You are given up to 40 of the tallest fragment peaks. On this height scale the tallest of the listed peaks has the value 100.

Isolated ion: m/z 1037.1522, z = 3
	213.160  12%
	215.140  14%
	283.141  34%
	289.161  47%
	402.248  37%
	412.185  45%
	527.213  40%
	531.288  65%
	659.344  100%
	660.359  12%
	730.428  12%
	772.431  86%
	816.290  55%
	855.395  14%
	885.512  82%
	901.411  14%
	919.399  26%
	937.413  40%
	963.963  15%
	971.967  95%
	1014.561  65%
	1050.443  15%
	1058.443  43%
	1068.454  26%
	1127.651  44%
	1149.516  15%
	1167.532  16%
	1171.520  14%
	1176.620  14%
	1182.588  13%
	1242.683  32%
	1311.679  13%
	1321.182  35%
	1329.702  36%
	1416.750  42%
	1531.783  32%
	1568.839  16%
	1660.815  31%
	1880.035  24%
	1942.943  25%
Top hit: VMSEM[Oxidation]LTEMVPGQEDSSDLELLQELNR 0.60 or VM[Oxidation]SEMLTEMVPGQEDSSDLELLQELNR 0.35
The doubt is over which residue is modified.
Organism: Mus musculus
Peak assignments (top candidate): 289.161 [y2]; 402.248 [y3]; 531.288 [y4]; 659.344 [y5]; 772.431 [y6]; 885.512 [y7]; 1014.561 [y8]; 1127.651 [y9]; 1242.683 [y10]; 1329.702 [y11]; 1416.750 [y12]; 1531.783 [y13]; 1660.815 [y14]; 1942.943 [y17]; 971.967 [y17²⁺]; 937.413 [b8]; 1068.454 [b9]; 1167.532 [b10]; 1311.679 [y11-H2O]; 919.399 [b8-H2O]; 1050.443 [b9-H2O]; 1149.516 [b10-H2O]; 215.140 [internal-LT]; 283.141 [internal-PGQ]; 412.185 [internal-PGQE]; 527.213 [internal-PGQED]

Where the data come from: Material from Mus musculus was analysed. Recorded for this sample: material: whole brain; genotype: microglia-specific Grb2 knockout (Cx3cr1-Cre Grb2 fl/fl); health: hydrocephalus. The protease used was trypsin. The instrument in this experiment was Q Exactive Plus; ions were fragmented by HCD.